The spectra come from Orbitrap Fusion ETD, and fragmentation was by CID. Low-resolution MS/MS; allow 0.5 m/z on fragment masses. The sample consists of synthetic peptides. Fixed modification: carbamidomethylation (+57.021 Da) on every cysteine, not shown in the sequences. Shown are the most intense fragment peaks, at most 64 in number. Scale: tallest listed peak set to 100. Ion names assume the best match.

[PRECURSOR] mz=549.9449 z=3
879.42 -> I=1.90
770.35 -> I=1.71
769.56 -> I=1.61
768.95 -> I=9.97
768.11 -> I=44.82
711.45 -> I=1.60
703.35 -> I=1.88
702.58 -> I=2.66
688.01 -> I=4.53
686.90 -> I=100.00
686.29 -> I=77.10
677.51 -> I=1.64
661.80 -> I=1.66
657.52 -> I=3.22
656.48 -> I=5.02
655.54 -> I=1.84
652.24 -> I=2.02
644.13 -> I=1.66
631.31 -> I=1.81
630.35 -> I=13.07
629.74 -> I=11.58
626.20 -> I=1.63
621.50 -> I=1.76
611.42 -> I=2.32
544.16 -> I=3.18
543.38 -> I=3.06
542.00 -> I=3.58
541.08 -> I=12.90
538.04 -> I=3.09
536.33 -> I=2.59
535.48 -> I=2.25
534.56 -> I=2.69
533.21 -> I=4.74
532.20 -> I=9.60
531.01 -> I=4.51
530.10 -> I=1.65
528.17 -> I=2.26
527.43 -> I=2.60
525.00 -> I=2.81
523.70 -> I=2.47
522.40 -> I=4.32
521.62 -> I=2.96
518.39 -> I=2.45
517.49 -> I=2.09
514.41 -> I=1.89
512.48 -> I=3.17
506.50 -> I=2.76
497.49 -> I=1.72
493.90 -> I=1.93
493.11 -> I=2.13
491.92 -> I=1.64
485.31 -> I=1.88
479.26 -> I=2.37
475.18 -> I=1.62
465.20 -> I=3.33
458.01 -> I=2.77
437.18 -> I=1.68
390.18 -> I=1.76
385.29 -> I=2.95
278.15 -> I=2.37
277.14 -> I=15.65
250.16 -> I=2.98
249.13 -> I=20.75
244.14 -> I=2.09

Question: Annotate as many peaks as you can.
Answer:
244.14 y2
656.48 y5
385.29 y6(2+)
629.74 y10(2+)
686.29 y11(2+)
768.11 y12(2+)
277.14 b2
532.20 b4-H2O
249.13 a2
541.08 y9-H2O(2+) or y9-NH3(2+)

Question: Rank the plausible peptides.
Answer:
* IYICEAELFQHPK | very high, 99%

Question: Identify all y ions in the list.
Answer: y2, y5, y6, y10, y11 and y12.

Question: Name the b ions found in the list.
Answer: b2.